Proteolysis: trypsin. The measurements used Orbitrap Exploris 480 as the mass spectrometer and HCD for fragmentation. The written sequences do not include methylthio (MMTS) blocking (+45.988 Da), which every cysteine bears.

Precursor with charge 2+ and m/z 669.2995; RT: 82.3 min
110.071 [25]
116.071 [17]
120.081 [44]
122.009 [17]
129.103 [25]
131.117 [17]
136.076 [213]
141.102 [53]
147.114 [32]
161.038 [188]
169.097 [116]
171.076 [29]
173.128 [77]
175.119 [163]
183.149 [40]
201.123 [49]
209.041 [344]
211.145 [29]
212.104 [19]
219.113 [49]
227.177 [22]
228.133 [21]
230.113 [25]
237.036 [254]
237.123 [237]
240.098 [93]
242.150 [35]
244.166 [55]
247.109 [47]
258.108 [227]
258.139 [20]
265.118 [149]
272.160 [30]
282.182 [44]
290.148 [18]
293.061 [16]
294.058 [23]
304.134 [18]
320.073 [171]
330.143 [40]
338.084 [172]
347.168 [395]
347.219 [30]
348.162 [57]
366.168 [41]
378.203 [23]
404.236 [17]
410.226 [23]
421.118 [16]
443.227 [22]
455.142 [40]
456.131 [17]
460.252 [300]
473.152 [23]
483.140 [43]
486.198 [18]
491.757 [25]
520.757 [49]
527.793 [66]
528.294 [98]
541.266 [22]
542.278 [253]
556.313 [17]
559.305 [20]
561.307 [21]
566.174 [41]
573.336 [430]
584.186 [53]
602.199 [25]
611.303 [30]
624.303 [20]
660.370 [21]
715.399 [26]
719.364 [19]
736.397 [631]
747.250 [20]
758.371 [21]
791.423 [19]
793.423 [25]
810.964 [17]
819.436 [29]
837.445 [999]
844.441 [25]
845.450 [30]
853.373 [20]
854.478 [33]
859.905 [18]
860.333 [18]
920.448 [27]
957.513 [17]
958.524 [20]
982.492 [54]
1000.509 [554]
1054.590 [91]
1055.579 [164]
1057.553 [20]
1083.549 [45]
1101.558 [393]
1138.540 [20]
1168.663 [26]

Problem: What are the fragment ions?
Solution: 175.12 is y1 +R, 290.15 is y2 +D, 347.17 is y3 +G, 460.25 is y4 +L, 573.34 is y5 +L, 736.40 is y6 +Y, 837.45 is y7 +T, 1000.51 is y8 +Y, 1101.56 is y9 +T, 237.04 is b2 +SC, 338.08 is b3 +T, 602.20 is b5 +YT, 330.14 is y3-NH3, 443.23 is y4-NH3, 556.31 is y5-NH3, 819.44 is y7-H2O, 410.23 is y7-H2O^2, 982.49 is y8-H2O, 491.76 is y8-H2O^2, 1083.55 is y9-H2O, 542.28 is y9-H2O^2, 320.07 is b3-H2O, 483.14 is b4-H2O, 584.19 is b5-H2O, 747.25 is b6-H2O, 860.33 is b7-H2O, 209.04 is a2, 227.18 is int. LL, 237.12 is int. TY-CO, 247.11 is int. TY-H2O, 265.12 is int. TY, 366.17 is int. TYT, 378.20 is int. TYL, 541.27 is int. YTYL, 136.08 is Imm-Y

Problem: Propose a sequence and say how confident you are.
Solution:
1. SCTYTYLLGDR: 0.99